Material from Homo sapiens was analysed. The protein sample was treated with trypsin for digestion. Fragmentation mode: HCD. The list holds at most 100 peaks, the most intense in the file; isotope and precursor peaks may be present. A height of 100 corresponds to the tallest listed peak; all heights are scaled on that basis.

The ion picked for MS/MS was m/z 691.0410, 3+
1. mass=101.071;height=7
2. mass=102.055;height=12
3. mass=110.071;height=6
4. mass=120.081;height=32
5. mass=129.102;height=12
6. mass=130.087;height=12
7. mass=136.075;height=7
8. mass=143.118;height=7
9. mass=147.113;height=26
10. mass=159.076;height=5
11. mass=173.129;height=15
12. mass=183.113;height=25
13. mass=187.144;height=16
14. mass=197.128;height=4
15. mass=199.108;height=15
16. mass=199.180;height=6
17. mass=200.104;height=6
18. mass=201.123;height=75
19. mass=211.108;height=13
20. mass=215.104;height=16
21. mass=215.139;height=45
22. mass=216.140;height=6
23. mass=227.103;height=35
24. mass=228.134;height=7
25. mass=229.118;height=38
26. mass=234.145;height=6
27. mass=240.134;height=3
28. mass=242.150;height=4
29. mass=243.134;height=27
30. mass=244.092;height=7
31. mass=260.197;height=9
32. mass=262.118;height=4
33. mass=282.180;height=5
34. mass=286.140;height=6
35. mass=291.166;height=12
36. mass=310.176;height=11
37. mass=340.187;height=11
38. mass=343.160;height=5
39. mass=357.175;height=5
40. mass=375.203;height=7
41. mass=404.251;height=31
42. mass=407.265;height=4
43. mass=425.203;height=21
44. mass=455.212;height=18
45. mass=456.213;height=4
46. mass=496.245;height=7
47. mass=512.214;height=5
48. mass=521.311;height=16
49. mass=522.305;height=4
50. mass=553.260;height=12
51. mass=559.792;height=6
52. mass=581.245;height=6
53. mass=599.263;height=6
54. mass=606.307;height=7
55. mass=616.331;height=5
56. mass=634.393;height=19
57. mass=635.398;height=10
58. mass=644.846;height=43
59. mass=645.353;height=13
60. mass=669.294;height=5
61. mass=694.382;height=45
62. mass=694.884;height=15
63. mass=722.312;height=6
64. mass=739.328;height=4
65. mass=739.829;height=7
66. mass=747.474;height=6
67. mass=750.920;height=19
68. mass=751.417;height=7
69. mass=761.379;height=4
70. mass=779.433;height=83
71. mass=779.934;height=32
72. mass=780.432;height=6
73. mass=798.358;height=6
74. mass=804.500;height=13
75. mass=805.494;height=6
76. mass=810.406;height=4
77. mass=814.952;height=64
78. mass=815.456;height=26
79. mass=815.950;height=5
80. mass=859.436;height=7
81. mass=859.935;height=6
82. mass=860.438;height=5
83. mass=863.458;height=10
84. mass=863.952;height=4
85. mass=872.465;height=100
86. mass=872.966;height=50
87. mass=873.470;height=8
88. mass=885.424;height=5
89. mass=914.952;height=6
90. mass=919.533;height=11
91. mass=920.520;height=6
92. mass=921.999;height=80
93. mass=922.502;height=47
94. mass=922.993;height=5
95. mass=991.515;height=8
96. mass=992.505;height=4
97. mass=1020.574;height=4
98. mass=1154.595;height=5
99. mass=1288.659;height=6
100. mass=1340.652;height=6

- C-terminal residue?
  K = lysine.

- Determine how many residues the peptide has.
  Residue count: 20.

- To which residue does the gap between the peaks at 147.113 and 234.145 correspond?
  For a gap of 87.032, the match is serine (S), with residue mass 87.032.

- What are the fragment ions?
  [(147.11, "y1 +K"), (234.15, "y2 +S"), (291.17, "y3 +G"), (404.25, "y4 +L"), (606.31, "y6 +SD"), (559.79, "y10^2"), (616.33, "y11^2 +L"), (644.85, "y12^2 +G"), (694.38, "y13^2 +V"), (750.92, "y14^2 +L"), (779.43, "y15^2 +G"), (814.95, "y16^2 +A"), (872.47, "y17^2 +D"), (922.00, "y18^2 +V"), (229.12, "b2 +EV"), (129.10, "y1-H2O"), (130.09, "y1-NH3"), (863.46, "y17-H2O^2"), (211.11, "b2-H2O"), (310.18, "b3-H2O"), (425.20, "b4-H2O"), (496.25, "b5-H2O"), (553.26, "b6-H2O"), (102.06, "a1"), (201.12, "a2"), (215.10, "internal-VD"), (215.14, "internal-LE-CO"), (228.13, "internal-QV"), (242.15, "internal-AGL"), (243.13, "internal-LE"), (244.09, "internal-DAG"), (286.14, "internal-VDA"), (343.16, "internal-VDAG"), (357.18, "internal-DAGL"), (101.07, "Imm-Q"), (216.14, "internal-LE-CO+i"), (645.35, "y12^2+i"), (694.88, "y13^2+i"), (751.42, "y14^2+i"), (779.93, "y15^2+i"), (780.43, "y15^2+2i"), (815.46, "y16^2+i"), (872.97, "y17^2+i"), (873.47, "y17^2+2i"), (922.50, "y18^2+i")]

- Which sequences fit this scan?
  #1 EVVDAGLVGLERQVSDLGSK (0.99)